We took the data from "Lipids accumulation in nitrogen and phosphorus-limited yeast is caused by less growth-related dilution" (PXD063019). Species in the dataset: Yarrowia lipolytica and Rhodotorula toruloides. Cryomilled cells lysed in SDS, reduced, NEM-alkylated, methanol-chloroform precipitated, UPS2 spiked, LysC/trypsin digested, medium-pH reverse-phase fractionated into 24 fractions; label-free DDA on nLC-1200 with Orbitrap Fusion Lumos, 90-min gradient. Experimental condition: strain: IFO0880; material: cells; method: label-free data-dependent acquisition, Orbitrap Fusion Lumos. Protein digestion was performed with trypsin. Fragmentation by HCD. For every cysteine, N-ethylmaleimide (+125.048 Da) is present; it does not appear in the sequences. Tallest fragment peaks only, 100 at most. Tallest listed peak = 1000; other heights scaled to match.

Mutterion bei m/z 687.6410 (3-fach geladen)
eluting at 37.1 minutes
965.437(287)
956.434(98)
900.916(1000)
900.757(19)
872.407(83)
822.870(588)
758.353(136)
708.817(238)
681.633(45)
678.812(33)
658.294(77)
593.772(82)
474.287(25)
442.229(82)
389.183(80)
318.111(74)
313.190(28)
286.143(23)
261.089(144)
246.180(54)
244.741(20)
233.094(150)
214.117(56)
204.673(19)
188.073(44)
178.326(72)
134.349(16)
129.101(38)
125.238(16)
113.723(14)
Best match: MEGVEVTEGQQQECGRR
Assignment confidence: firm
Modifications: only the fixed ones
Calculated mass: 2059.9051 Da
Precursor mass error: -1.9 ppm
Matched intensity: 82%
Bond coverage: 8 of 16
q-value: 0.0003
Protein match: BY PROTMAP: gi|647397946|emb|CDR41404.1| RHTO0S06e01530g1_1 [Rhodosporidium toruloides] (FGENESH: predicted gene_2.63, A0A0K3C846)
Taxon: Rhodotorula toruloides
Measured neutral mass: 2059.901 Da
Order taken from the database: G9-R17
Ions assigned:
* 593.772 = y9++
* 658.294 = y10++
* 708.817 = y11++
* 758.353 = y12++
* 822.870 = y13++
* 872.407 = y14++
* 900.916 = y15++
* 965.437 = y16++
* 261.089 = b2+
* 318.111 = b3+
* 956.434 = y16-H2O++
* 233.094 = a2+
* 681.633 = precursor-H2O+++